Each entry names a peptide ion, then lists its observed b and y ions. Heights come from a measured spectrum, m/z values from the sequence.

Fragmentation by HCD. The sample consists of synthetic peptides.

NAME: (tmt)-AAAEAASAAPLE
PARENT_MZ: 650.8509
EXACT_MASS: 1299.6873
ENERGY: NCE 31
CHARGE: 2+
148.06 | 2 [y1] / 261.14 | 15 [y2] / 301.21 | 1 [b1] / 358.20 | 100 [y3] / 372.24 | 3 [b2]
429.23 | 9 [y4] / 443.28 | 4 [b3] / 572.32 | 10 [b4] / 643.36 | 13 [b5] / 714.40 | 14 [b6]
801.43 | 13 [b7] / 872.47 | 25 [b8] / 943.50 | 56 [b9]
END

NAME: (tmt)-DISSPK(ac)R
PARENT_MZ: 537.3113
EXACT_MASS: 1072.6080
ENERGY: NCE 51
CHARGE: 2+
175.12 | 93 [y1] / 345.20 | 100 [b1] / 442.28 | 26 [y3] / 458.28 | 44 [b2] / 529.31 | 11 [y4]
545.31 | 62 [b3] / 616.34 | 18 [y5] / 632.35 | 51 [b4] / 729.43 | 62 [y6]
END

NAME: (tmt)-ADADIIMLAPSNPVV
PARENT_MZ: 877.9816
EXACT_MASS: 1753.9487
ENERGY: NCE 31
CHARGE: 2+
217.15 | 3 [y2] / 301.21 | 3 [b1] / 314.21 | 53 [y3] / 416.23 | 8 [b2] / 428.25 | 8 [y4]
487.27 | 4 [b3] / 602.30 | 29 [b4] / 612.34 | 41 [y6] / 683.37 | 16 [y7] / 715.38 | 38 [b5]
828.47 | 69 [b6] / 959.51 | 74 [b7] / 1072.59 | 74 [b8] / 1143.63 | 100 [b9] / 1327.71 | 2 [b11]
1441.76 | 7 [b12]
END

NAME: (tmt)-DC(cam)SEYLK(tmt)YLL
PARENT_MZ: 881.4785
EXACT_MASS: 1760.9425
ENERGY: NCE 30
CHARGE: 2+
245.19 | 3 [y2] / 345.20 | 68 [b1] / 505.23 | 10 [b2] / 592.26 | 9 [b3] / 677.86 | 100 [b7++]
721.30 | 29 [b4] / 759.39 | 99 [b8++] / 765.51 | 22 [y4] / 815.93 | 89 [b9++] / 878.59 | 15 [y5]
884.37 | 27 [b5] / 997.45 | 24 [b6] / 1041.65 | 11 [y6] / 1170.70 | 4 [y7] / 1257.73 | 4 [y8]
1417.76 | 8 [y9]
END

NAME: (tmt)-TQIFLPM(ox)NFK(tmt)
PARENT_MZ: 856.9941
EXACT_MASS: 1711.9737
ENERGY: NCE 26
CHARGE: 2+
331.22 | 18 [b1] / 376.28 | 18 [y1] / 459.28 | 27 [b2] / 523.34 | 9 [y2] / 572.36 | 45 [b3]
719.43 | 55 [b4] / 832.51 | 100 [b5] / 881.48 | 64 [y5] / 994.56 | 9 [y6] / 1141.63 | 18 [y7]
END

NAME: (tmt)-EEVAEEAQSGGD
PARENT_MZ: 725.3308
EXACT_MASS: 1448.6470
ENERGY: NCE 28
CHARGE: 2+
134.04 | 12 [y1] / 191.07 | 42 [y2] / 248.09 | 19 [y3] / 335.12 | 79 [y4] / 359.21 | 3 [b1]
463.18 | 21 [y5] / 488.26 | 11 [b2] / 534.22 | 13 [y6] / 587.32 | 39 [b3] / 658.36 | 55 [b4]
663.26 | 4 [y7] / 787.40 | 78 [b5] / 792.30 | 1 [y8] / 863.34 | 2 [y9] / 916.45 | 100 [b6]
987.48 | 88 [b7] / 1115.54 | 68 [b8] / 1202.57 | 8 [b9]
END

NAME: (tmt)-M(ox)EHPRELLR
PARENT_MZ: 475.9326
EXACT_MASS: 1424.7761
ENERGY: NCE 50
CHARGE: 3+
175.12 | 100 [y1] / 288.20 | 12 [y2] / 343.72 | 1 [y5++] / 377.21 | 1 [b1] / 392.25 | 12 [y6++]
401.29 | 22 [y3] / 460.77 | 7 [y7++] / 506.25 | 1 [b2] / 525.30 | 3 [y8++] / 530.33 | 25 [y4]
783.48 | 1 [y6]
END

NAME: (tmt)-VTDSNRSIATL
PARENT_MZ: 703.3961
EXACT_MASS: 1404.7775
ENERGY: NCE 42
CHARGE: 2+
132.10 | 10 [y1] / 233.15 | 29 [y2] / 304.19 | 2 [y3] / 329.24 | 64 [b1] / 430.29 | 23 [b2]
451.75 | 34 [b6++] / 495.26 | 16 [b7++] / 545.31 | 100 [b3] / 551.81 | 9 [b8++] / 587.32 | 14 [b9++]
632.35 | 30 [b4] / 637.85 | 11 [b10++] / 660.40 | 6 [y6] / 746.39 | 22 [b5] / 774.45 | 4 [y7]
861.48 | 64 [y8] / 976.51 | 8 [y9] / 989.52 | 3 [b7] / 1077.55 | 24 [y10]
END

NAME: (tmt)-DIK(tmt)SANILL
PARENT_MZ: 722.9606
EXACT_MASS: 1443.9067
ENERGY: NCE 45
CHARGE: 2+
132.10 | 2 [y1] / 245.19 | 4 [y2] / 345.20 | 50 [b1] / 451.79 | 17 [b4++] / 458.28 | 13 [b2]
487.31 | 26 [b5++] / 544.33 | 100 [b6++] / 600.87 | 7 [b7++] / 630.38 | 3 [y6] / 657.41 | 3 [b8++]
815.54 | 2 [b3] / 973.61 | 1 [b5] / 1087.65 | 4 [b6]
END

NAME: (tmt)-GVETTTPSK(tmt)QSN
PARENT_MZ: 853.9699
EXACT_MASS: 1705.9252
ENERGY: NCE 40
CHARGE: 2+
287.19 | 76 [b1] / 386.26 | 65 [b2] / 515.30 | 100 [b3] / 616.35 | 48 [b4] / 680.40 | 27 [b9++]
705.41 | 19 [y4] / 717.40 | 63 [b5] / 744.43 | 26 [b10++] / 787.94 | 11 [b11++] / 792.44 | 14 [y5]
818.45 | 68 [b6] / 889.49 | 97 [y6] / 990.54 | 14 [y7] / 1002.53 | 10 [b8] / 1091.59 | 13 [y8]
1192.64 | 9 [y9] / 1321.68 | 5 [y10]
END

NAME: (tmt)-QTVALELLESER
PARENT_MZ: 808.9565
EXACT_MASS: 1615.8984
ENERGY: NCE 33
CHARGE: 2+
175.12 | 88 [y1] / 358.23 | 100 [b1] / 391.19 | 62 [y3] / 459.28 | 50 [b2] / 558.34 | 38 [b3]
629.38 | 38 [b4] / 742.47 | 25 [b5] / 746.40 | 25 [y6] / 871.51 | 50 [b6] / 984.59 | 25 [b7]
1059.57 | 25 [y9] / 1158.64 | 12 [y10] / 1226.72 | 12 [b9] / 1259.68 | 38 [y11]
END